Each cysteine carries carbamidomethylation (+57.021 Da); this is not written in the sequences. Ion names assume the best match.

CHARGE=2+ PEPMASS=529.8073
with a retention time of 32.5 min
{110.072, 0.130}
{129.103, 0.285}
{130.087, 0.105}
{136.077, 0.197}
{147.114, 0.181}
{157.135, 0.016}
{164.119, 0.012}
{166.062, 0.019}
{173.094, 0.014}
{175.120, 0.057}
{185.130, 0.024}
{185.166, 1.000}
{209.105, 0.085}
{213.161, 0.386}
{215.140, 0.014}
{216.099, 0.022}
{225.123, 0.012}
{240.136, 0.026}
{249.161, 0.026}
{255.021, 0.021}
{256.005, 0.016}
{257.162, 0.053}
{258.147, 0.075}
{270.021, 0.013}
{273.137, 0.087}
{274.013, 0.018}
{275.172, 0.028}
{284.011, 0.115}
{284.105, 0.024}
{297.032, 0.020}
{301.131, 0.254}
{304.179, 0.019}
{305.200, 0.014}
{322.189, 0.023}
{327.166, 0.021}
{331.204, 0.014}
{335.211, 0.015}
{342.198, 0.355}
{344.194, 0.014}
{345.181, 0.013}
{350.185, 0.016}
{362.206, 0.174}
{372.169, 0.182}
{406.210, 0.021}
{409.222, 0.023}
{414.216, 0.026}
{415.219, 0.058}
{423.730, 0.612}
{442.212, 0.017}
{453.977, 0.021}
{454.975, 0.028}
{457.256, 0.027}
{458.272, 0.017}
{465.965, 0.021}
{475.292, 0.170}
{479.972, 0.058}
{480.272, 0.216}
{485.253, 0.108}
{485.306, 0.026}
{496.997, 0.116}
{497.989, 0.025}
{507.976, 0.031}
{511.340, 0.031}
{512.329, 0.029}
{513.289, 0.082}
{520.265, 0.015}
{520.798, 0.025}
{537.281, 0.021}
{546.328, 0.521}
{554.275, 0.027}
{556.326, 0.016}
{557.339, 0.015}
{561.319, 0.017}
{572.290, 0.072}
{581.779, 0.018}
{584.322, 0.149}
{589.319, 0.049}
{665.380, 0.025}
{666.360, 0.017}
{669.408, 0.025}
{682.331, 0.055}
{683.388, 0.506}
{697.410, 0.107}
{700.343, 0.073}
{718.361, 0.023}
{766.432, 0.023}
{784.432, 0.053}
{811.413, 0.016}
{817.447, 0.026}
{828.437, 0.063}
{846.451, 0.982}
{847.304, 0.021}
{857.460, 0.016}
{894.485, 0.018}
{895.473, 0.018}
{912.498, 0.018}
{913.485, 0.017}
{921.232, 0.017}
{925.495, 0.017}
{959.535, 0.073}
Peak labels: 147.114 (y(1) +K); 275.172 (y(2) +Q); 362.206 (y(3) +S); 475.292 (y(4) +L); 546.328 (y(5) +A); 683.388 (y(6) +H); 342.198 (y(6) 2+); 846.451 (y(7) +Y); 423.730 (y(7) 2+); 959.535 (y(8) +I); 480.272 (y(8) 2+); 213.161 (b(2) +VI); 513.289 (b(4) +YH); 584.322 (b(5) +A); 697.410 (b(6) +L); 912.498 (b(8) +SQ); 129.103 (y(1)-H2O); 130.087 (y(1)-NH3); 257.162 (y(2)-H2O); 258.147 (y(2)-NH3); 344.194 (y(3)-H2O); 345.181 (y(3)-NH3); 665.380 (y(6)-H2O); 666.360 (y(6)-NH3); 828.437 (y(7)-H2O); 415.219 (y(7)-NH3 2+); 766.432 (b(7)-H2O); 894.485 (b(8)-H2O); 895.473 (b(8)-NH3); 185.166 (a(2)); 556.326 (a(5)); 669.408 (a(6)); 520.798 (parent-H2O 2+); 157.135 (int AL-CO); 185.130 (int AL); 209.105 (int HA); 216.099 (int SQ); 273.137 (int YH-CO); 301.131 (int YH); 322.189 (int HAL); 372.169 (int YHA); 409.222 (int HALS); 414.216 (int IYH); 485.253 (int IYHA); 110.072 (imm. H); 136.077 (imm. Y)
Rank 1: VIYHALSQK, almost certain
PTMs: none
Monoisotopic mass: 1057.5920 Da
Mass error: +7.6 ppm
Explained intensity: 83%
Cleavages seen: 8 of 8
Organism: Homo sapiens
Neutral mass: 1057.600 Da

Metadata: Species sampled: Homo sapiens. These are HCD spectra.